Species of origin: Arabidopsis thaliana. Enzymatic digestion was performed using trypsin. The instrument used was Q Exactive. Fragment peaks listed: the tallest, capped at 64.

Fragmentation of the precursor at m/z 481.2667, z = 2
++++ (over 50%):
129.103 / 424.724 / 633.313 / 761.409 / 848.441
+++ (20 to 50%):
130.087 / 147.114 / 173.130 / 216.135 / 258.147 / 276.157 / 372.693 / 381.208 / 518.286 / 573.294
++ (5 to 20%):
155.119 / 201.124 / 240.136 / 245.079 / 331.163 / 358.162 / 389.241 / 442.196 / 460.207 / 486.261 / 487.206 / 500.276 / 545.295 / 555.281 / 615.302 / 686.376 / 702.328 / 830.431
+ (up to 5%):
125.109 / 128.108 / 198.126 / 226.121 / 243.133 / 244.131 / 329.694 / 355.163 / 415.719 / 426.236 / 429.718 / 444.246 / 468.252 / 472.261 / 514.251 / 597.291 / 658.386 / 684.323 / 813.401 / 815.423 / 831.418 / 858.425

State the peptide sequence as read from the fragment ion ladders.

The precursor m/z of 481.2667 at charge 2+ translates to a neutral mass of 960.519 Da.

y series, C-terminal end first, starting from the mass of water plus a proton (19.018):
y1 147.114: +128.096 = K
y2 276.157: +129.043 = E
y3 389.241: +113.084 = L/I
y4 518.286: +129.045 = E
y5 633.313: +115.027 = D
y6 761.409: +128.096 = K
y7 848.441: +87.032 = S
Last y ion to whole peptide (MH+): 113.09 = L/I

In the b series, reading runs from the N-terminus and begins at a proton (1.007):
b2 201.124: +200.117 = possibly L/I + S, or T + V (order not shown)
b4 444.246: +243.122 = possibly D + K, or R + S (order not shown)
b5 573.294: +129.048 = E
b6 686.376: +113.082 = L/I
b7 815.423: +129.047 = E
Difference between MH+ less water and the last b ion: 128.09 = K

With a calculated mass of 960.513 Da, LSKDEIEK is the matched peptide. The mass differences alone cannot distinguish L from I.

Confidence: very high
What each peak is:
147.114  y1
276.157  y2
389.241  y3
518.286  y4
633.313  y5
761.409  y6
381.208  y6++
848.441  y7
424.724  y7++
201.124  b2
444.246  b4
573.294  b5
686.376  b6
815.423  b7
129.103  y1-H2O
130.087  y1-NH3
258.147  y2-H2O
500.276  y4-H2O
615.302  y5-H2O
372.693  y6-NH3++
830.431  y7-H2O
831.418  y7-NH3
415.719  y7-H2O++
426.236  b4-H2O
555.281  b5-H2O
173.130  a2
545.295  a5
472.261  prec-H2O++
198.126  int SK-H2O
216.135  int SK
243.133  int EI
244.131  int KD
245.079  int DE
331.163  int SKD
358.162  int DEI
460.207  int SKDE
486.261  int KDEI
487.206  int DEIE